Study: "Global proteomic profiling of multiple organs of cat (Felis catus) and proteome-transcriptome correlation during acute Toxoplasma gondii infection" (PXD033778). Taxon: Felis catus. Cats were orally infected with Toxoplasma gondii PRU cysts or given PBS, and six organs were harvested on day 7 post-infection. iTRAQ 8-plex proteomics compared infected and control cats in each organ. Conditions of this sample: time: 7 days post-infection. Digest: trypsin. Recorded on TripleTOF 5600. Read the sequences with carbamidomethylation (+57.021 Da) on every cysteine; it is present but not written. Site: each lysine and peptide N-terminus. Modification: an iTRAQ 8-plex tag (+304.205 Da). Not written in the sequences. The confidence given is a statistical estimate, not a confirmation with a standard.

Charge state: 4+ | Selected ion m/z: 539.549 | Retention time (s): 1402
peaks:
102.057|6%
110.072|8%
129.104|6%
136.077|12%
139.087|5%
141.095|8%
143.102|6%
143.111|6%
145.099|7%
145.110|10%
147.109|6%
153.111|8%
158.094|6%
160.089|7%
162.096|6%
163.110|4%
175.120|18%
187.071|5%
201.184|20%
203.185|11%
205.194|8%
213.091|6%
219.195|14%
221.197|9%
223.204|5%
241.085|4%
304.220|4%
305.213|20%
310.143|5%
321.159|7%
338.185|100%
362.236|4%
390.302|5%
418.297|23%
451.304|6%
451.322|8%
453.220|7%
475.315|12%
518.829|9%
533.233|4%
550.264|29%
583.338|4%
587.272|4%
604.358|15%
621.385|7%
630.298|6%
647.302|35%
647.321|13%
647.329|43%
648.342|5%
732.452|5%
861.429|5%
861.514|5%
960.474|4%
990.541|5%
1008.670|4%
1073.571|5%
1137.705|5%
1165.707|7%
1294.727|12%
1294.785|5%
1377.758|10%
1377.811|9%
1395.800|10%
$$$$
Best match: LGEKEETIPPDYR 0.99
Modifications: only the fixed ones; Chemical formula: C82[13C]14H155N23[15N]2O30; Calculated mass: 2154.1782 Da; Explained intensity: 50%; Bond coverage: 11 of 12; Protein's organism: Felis catus; Measured neutral mass: 2154.167 Da
Matched peaks: 136.077 = immonium Y, 158.094 = y1-NH3, 175.120 = y1, 187.071 = GE internal, 305.213 = cleaved tag, 310.143 = PPD internal, 321.159 = y2-NH3, 338.185 = y2, 390.302 = a1, 418.297 = b1, 475.315 = b2, 518.829 = b4²⁺, 533.233 = y4-NH3, 550.264 = y4, 604.358 = b3, 630.298 = y5-NH3, 647.321 = y5, 861.429 = y7, 1137.705 = a5, 1165.707 = b5, 1294.727 = b6, 1377.758 = b7-H2O, 1395.800 = b7